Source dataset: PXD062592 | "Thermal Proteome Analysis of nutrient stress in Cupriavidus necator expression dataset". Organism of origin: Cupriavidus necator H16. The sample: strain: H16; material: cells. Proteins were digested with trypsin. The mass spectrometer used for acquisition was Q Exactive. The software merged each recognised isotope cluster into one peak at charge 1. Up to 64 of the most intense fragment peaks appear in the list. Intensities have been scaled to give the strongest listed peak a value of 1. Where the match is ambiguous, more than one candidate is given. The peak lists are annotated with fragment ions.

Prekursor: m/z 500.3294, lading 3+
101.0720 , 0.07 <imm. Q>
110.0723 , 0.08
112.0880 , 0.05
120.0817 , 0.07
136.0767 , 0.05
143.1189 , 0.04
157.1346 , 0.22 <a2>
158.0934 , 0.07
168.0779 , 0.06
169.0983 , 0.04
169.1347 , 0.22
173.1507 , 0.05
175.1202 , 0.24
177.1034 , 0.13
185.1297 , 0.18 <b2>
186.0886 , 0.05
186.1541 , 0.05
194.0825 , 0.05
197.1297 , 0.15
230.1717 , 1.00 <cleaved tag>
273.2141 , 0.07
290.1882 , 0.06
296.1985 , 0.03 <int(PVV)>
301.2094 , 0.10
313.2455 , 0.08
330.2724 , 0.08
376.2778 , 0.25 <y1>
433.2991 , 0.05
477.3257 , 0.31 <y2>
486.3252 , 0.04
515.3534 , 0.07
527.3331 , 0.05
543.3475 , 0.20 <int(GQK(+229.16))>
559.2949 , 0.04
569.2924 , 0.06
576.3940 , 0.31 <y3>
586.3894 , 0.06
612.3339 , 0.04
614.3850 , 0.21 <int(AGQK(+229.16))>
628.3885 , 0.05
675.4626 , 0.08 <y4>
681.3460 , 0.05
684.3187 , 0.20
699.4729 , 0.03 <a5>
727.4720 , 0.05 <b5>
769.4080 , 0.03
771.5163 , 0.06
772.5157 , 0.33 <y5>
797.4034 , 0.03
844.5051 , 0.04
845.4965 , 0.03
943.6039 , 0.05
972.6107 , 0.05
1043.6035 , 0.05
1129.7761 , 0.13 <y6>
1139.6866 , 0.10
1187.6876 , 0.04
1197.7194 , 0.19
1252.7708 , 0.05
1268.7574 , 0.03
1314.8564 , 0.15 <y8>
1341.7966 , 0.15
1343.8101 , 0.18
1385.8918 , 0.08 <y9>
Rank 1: IAGQK(+229.16)PVVTK(+229.16) (0.99)
Modified residues: a TMT 6/10/11-plex tag on K5 and a TMT 6/10/11-plex tag on K10
Elemental formula: C63[13C]8H125N15[15N]2O17
Matched intensity: 50%
Cleavages seen: 8 of 9
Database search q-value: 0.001
Source protein: Large ribosomal subunit protein uL5 (rplE, Q0K631)
Location: 61-70
Organism: Cupriavidus necator
Precursor neutral mass: 1497.966 Da